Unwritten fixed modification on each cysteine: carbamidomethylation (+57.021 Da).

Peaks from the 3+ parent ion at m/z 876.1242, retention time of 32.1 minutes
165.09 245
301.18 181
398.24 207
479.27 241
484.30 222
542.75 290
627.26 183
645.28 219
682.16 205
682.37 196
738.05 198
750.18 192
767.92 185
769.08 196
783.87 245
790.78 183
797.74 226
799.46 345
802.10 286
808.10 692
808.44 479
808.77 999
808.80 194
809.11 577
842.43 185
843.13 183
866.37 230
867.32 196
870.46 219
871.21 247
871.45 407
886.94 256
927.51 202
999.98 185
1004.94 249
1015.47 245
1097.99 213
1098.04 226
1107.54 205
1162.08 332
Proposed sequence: KGDGPVQGIINFEQKESNGPVKVW
Estimated probability: 90%
Modified residues: none
Formula: C118H184N32O36
Monoisotopic mass: 2625.3551 Da
Backbone bonds with an ion: 9 of 23
Precursor neutral mass: 2625.351 Da
Residues the ladder does not order: K1-D3, G4-Q7, G8-K15, N18-G19, P20-V21
Annotation:
- b3, 301.18
- b7, 682.16
- y7, 799.46
- b23^3, 808.10
- prec-H2O^3, 870.46
- b16^2, 871.21
- b19^2, 999.98
- y9, 1015.47
- b21^2, 1098.04
- b22^2, 1162.08

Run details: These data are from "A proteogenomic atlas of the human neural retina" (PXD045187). The sample originates from Homo sapiens. Recorded for this sample: material: neural retina; clinical group: healthy (no visual impairment). Digestion of the proteins employed chymotrypsin. Acquired on timsTOF Pro 2. Fragments were measured at unit resolution, so match them within 0.5 m/z.